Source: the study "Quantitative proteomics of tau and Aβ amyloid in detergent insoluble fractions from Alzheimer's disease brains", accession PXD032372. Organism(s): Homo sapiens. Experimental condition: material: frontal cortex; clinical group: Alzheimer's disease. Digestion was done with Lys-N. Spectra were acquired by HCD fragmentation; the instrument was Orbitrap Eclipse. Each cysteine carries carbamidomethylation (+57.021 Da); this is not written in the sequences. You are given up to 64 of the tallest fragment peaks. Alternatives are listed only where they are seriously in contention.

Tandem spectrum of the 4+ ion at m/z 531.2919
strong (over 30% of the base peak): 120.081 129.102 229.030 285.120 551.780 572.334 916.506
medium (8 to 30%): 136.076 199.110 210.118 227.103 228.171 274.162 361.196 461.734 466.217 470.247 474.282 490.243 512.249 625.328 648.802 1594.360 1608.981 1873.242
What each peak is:
120.081 imm(F)
228.171 b2
285.120 y2
490.243 y9(2+)
512.249 y4
572.334 b10(2+)
625.328 y5
Putative peptide: KVPTFVRMLAPEGALNIHE, 90%
Share of listed intensity explained: 24%
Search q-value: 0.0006
Organism: Homo sapiens
Precursor neutral mass: 2121.138 Da